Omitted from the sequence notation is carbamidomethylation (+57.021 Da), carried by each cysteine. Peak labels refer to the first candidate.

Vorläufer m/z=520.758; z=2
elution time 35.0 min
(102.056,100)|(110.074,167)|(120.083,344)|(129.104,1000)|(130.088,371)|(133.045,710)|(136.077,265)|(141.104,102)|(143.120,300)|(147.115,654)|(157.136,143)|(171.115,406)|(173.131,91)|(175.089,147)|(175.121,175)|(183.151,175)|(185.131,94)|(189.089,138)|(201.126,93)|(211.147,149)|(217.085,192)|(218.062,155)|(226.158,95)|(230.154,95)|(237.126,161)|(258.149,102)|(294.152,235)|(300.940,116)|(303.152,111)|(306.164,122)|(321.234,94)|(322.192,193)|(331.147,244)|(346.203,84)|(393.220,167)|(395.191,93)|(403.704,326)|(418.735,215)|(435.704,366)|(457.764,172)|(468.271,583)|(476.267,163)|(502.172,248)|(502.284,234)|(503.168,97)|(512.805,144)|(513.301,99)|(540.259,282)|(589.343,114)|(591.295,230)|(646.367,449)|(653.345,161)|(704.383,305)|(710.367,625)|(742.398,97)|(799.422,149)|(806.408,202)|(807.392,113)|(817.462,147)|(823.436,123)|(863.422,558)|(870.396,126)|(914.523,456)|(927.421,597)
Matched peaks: 147.115 y(1); 294.152 y(2); 393.220 y(3); 540.259 y(4); 653.345 y(5); 710.367 y(6); 870.396 y(7); 435.704 y(7) 2+; 927.421 y(8); 171.115 b(2); 331.147 b(3); 129.104 y(1)-H2O; 130.088 y(1)-NH3; 230.154 y(2)-CH4SO; 589.343 y(5)-CH4SO; 646.367 y(6)-CH4SO; 403.704 y(7)-CH4SO 2+; 863.422 y(8)-CH4SO; 143.120 a(2); 303.152 a(3); 133.045 imm C(cam)
Sequence: LGCGLM[+15.9949]VM[+15.9949]K
Reliability: near certain
Chemical formula: C42H77N11O13S3 | Calculated mass: 1039.4864 Da | Intensity explained: 52% | Bonds covered: 8 of 8 | Observed mass: 1039.501 Da | Residues whose order the peaks leave open: none

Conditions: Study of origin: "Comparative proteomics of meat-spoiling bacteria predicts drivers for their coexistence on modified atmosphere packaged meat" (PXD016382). Protein cleavage by trypsin. Run on Q Exactive HF-X, fragmented with HCD.